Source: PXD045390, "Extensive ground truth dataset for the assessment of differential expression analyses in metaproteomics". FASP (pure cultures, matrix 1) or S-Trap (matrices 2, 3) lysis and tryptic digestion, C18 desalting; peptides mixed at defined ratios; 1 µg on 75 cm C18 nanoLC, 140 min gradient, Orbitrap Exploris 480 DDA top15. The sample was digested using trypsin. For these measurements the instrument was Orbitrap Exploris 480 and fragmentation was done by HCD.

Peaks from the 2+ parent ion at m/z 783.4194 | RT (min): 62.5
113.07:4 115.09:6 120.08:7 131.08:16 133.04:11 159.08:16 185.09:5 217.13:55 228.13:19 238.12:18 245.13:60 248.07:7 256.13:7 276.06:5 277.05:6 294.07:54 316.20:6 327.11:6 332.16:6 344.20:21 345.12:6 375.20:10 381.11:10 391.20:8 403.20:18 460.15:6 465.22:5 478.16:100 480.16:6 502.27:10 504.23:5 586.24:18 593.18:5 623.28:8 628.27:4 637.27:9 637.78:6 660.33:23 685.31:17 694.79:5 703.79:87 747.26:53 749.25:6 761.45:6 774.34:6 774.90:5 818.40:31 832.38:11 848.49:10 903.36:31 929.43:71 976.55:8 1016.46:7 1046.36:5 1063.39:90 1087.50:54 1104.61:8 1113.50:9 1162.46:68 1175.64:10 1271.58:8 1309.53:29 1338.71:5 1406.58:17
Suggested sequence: LNYAQQSPELFKK
Probability: 0.90
Elemental formula: C72H112N18O21; Bonds covered: 6 of 12; Precursor neutral mass: 1564.824 Da; Stretches of unproven order: L1-N2, P8-K13
What each peak is: {"imm. F": 120.08, "b2+": 228.13, "b3+": 391.20, "y6+": 761.45, "y7+": 848.49, "y8+": 976.55, "y9+": 1104.61, "y10+": 1175.64, "y11+": 1338.71}
Likely interfering peptide: ASPFVC[Carbamidomethyl]RPGDPSC[Carbamidomethyl]D [z=2] - b2+ 159.08, b3+ 256.13, y2+ 294.07, y3+ 381.11, b4+ 403.20, y4+ 478.16, b5+ 502.27, y7+ 747.26, b7+ 818.40, y8+ 903.36, y9+ 1063.39, b10+ 1087.50, y10+ 1162.46, b12+ 1271.58, y11+ 1309.53, y12+ 1406.58